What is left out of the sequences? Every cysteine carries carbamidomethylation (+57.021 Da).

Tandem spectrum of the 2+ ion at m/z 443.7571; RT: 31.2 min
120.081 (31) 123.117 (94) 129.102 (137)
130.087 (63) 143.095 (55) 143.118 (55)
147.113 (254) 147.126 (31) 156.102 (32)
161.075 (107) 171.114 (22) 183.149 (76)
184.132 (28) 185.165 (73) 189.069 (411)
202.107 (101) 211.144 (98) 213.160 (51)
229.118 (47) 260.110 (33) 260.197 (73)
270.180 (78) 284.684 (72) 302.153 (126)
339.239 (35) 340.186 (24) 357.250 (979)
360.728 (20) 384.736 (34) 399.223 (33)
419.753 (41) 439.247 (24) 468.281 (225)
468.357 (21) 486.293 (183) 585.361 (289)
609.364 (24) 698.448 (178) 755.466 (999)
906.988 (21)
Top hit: MGLVEPLK, 99%
Theoretical neutral mass: 885.4994 Da; Explained intensity: 87%; Backbone bonds with an ion: 7 of 7; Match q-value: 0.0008; Neutral mass: 885.500 Da; Order taken from the database: none
Peak assignments: 147.113 -> y1, 260.197 -> y2, 357.250 -> y3, 486.293 -> y4, 585.361 -> y5, 698.448 -> y6, 755.466 -> y7, 189.069 -> b2, 302.153 -> b3, 129.102 -> y1-H2O, 130.087 -> y1-NH3, 339.239 -> y3-H2O, 468.281 -> y4-H2O, 161.075 -> a2, 143.118 -> int(GL-CO), 171.114 -> int(GL), 183.149 -> int(PL-CO), 185.165 -> int(LV-CO), 211.144 -> int(PL), 213.160 -> int(LV), 229.118 -> int(VE), 270.180 -> int(GLV), 340.186 -> int(EPL), 399.223 -> int(GLVE)

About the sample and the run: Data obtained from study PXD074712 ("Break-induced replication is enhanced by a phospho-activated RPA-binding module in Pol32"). Organisms in this study: Escherichia coli and Saccharomyces cerevisiae. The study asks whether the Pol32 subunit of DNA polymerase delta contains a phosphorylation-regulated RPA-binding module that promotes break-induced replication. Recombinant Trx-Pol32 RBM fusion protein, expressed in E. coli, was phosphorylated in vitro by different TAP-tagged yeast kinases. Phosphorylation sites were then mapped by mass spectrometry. The sample: material: recombinant Trx-Pol32 RBM (aa 248-264) fusion protein expressed in E. coli; treatment: in vitro kinase reaction with TAP-tagged Cdc5. Enzyme used for proteolysis: trypsin. Instrument used: Orbitrap Exploris 480. Fragmentation used: HCD.